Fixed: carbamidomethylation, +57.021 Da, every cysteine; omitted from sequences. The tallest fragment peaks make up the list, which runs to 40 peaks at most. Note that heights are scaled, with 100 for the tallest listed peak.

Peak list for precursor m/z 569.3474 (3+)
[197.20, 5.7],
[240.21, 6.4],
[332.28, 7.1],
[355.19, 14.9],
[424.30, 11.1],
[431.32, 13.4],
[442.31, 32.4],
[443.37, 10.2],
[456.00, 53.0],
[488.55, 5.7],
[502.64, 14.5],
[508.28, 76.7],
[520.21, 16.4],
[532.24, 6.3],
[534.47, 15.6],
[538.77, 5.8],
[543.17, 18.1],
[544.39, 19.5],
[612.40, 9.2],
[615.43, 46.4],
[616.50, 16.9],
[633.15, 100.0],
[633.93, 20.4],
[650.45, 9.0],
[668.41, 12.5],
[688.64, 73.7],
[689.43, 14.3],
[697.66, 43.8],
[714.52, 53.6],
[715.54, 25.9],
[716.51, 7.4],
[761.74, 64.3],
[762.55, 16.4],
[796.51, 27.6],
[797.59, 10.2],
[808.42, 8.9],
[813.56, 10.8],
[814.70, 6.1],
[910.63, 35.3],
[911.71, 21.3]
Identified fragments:
* 332.28 = y4
* 424.30 = b4-H2O
* 431.32 = y5
* 442.31 = b4
* 443.37 = b4+i
* 456.00 = y10²⁺
* 508.28 = y15³⁺
* 520.21 = y11²⁺
* 544.39 = y6
* 615.43 = y7
* 616.50 = y7+i
* 633.15 = y13²⁺
* 650.45 = b6-H2O
* 668.41 = b6
* 697.66 = y14²⁺
* 714.52 = y8
* 715.54 = y8+i
* 761.74 = y15²⁺
* 796.51 = b7
* 797.59 = b7+i
* 813.56 = y9
* 814.70 = y9+i
* 910.63 = y10
* 911.71 = y10+i
Match: ALKEPEKPVVAIVGGAK (confidence 99%)
Modified residues: none
Formula: C78H136N20O22
Precursor mass error: +3.8 ppm
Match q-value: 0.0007
Source protein: Phosphoglycerate kinase (PGKS, Q66PT2)
Protein positions: 191-207
Residues whose order the peaks leave open: A1-L2, P5-E6, G14-K17

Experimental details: Species of origin: Euglena gracilis. Proteomic study of the flagella and pellicle of the photosynthetic protist Euglena gracilis. Isolated flagellar and pellicle fractions were each compared with whole cell lysate, three replicates each, to find proteins enriched in each fraction. Sample details: strain: Z1; medium: Hutner's medium; material: flagellar fraction. Proteins were digested with trypsin. For these measurements the instrument was LTQ Orbitrap Velos and fragmentation was done by CID. Low-resolution MS/MS; allow 0.5 m/z on fragment masses.